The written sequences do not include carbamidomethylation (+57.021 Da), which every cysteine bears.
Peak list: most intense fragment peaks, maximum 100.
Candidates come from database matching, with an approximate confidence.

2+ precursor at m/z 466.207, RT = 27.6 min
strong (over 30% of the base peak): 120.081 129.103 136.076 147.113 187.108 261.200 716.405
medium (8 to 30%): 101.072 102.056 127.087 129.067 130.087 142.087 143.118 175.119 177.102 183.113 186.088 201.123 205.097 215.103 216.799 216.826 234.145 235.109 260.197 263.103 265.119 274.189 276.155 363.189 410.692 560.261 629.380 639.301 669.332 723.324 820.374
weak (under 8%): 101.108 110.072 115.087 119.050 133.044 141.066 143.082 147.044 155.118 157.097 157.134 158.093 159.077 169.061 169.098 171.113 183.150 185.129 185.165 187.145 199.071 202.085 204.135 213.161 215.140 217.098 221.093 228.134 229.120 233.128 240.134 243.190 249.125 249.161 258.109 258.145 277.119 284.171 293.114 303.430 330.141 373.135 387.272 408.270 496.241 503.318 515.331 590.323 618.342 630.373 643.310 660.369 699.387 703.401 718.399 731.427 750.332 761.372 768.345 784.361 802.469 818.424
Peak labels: 147.113 y1; 276.155 y2; 363.189 y3; 639.301 y5; 768.345 y6; 293.114 b2; 129.103 y1-H2O; 130.087 y1-NH3; 258.145 y2-H2O; 750.332 y6-H2O; 265.119 a2; 101.108 Imm-K; 102.056 Imm-E; 120.081 Imm-F; 136.076 Imm-Y
Proposed sequence: YEFESEK
Match confidence: 0.95
Mods: none; Molecular formula: C42H58N8O16; Theoretical neutral mass: 930.3971 Da; Intensity explained: 36%; Source protein: Gastrotropin (Fabp6, P51162); Residues: 7-13; Taxon: Mus musculus; Neutral mass: 930.399 Da; Order not fixed by the main ion series: F3-E4

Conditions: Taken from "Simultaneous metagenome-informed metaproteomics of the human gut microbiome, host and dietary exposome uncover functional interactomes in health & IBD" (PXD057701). Organisms in this study: Homo sapiens and Mus musculus. The peptides come from proteins digested with trypsin. Fragmentation: HCD.